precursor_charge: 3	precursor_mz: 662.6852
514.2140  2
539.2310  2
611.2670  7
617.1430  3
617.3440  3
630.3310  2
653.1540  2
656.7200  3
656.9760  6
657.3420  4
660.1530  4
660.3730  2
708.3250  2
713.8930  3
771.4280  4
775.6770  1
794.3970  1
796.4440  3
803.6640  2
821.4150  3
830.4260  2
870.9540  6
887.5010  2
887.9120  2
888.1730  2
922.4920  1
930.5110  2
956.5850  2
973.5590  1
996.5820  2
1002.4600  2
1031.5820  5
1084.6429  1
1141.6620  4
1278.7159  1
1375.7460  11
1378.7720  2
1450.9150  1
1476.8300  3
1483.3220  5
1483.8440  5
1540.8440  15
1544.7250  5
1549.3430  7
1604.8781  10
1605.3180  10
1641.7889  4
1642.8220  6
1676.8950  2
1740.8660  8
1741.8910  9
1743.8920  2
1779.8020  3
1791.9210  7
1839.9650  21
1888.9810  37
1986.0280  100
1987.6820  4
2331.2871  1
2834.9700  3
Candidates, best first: {"PPDATEPHGQLVRDKVVQ": "very strong, 99%"}
Mods: none
Elemental formula: C86H140N26O28
Share of listed intensity explained: 52%
Bonds covered: 11 of 17
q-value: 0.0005
Protein: Carbonyl reductase [NADPH] 3 (Cbr3, Q8K354)
Protein's organism: Mus musculus
Marked peaks: 514.2140 internal PDATE, 611.2670 b6+, 630.3310 y17+++, 708.3250 b7+, 821.4150 b15++, 870.9540 b16++, 956.5850 y8+, 1084.6429 y9+, 1141.6620 y10+, 1278.7159 y11+, 1676.8950 y15+, 1791.9210 y16+, 1839.9650 b17+, 1888.9810 y17+, 1986.0280 p+

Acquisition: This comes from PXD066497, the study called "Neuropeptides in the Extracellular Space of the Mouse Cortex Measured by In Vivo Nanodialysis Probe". The biological source of the sample is Mus musculus. Dialysate: collected in capillaries, C18 ZipTip cleanup. Tissue: three-step extraction (water, acidified acetone, 0.25% formic acid). nanoElute C18 column (75 µm x 150 mm), 0.1% formic acid/acetonitrile gradient, timsTOF Pro, DDA-PASEF or PRM-PASEF. Protease treatment was omitted before the peptides were measured. Mass spectrometer: timsTOF Pro.